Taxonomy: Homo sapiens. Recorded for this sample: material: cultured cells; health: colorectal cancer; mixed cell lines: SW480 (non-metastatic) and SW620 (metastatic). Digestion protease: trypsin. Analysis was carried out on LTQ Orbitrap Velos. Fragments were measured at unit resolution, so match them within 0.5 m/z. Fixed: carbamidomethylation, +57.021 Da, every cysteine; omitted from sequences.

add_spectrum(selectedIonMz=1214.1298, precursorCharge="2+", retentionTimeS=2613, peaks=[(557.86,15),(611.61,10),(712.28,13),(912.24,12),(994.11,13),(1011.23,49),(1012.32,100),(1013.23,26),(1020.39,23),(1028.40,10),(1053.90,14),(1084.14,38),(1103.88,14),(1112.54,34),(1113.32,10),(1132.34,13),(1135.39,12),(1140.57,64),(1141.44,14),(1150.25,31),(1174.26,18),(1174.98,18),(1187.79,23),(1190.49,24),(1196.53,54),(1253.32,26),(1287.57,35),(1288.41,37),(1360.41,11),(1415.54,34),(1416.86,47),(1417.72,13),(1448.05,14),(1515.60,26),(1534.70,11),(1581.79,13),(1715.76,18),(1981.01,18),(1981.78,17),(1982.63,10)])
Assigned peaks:
1012.32 y10
1140.57 y11
1253.32 y12
1416.86 y13
1515.60 y14
1715.76 y16
1020.39 y19^2+
1084.14 y20^2+
712.28 b6
912.24 b8
1011.23 b9
1174.26 b10
1287.57 b11
1415.54 b12
1981.01 b17
1112.54 b20^2+
557.86 b5-NH3
1581.79 b14-H2O
1013.23 y10 13C
1141.44 y11 13C
1417.72 y13 13C
Peptide matches:
1. MEKGEHSIVYLKPSYAFGSVGK (confidence 99%)
PTMs: none | Molecular formula: C111H171N27O32S | Calculated mass: 2426.2304 Da | Error: +6.0 ppm | Share of listed intensity explained: 65% | Cleavages seen: 10 of 21 | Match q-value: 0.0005 | From protein: Peptidyl-prolyl cis-trans isomerase FKBP4 (FKBP4, Q02790) | Protein's organism: Homo sapiens | Neutral mass: 2426.245 Da